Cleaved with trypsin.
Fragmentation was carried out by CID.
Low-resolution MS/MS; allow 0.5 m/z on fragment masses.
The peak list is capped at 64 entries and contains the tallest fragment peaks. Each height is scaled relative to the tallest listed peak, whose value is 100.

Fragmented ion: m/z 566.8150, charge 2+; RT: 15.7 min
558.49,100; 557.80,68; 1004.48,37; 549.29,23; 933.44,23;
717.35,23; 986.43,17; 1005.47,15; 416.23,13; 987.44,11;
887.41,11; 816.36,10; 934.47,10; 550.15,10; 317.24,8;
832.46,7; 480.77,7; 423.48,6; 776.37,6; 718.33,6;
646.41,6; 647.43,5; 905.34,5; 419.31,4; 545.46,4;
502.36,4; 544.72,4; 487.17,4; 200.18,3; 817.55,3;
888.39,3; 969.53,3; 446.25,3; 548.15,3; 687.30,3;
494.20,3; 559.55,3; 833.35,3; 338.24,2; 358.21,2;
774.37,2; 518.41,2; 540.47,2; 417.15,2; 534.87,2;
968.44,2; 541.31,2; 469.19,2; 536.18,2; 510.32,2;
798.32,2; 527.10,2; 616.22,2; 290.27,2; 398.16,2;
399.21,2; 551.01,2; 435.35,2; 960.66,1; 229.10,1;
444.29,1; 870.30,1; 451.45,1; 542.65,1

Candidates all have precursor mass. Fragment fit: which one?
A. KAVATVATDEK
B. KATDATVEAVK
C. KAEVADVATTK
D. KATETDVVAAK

Result: B, KATDATVEAVK. b and y ion matches: 6 for A, 18 for B, 7 for C and 10 for D.

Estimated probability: 99%
Peak labels: 317.24 y3 | 446.25 y4 | 646.41 y6 | 717.35 y7 | 832.46 y8 | 933.44 y9 | 1004.48 y10 | 200.18 b2 | 416.23 b4 | 487.17 b5 | 687.30 b7 | 816.36 b8 | 887.41 b9 | 986.43 b10 | 969.53 b10-NH3 | 557.80 precursor-H2O++ | 417.15 b4 13C | 718.33 y7 13C | 817.55 b8 13C | 833.35 y8 13C | 888.39 b9 13C | 934.47 y9 13C | 1005.47 y10 13C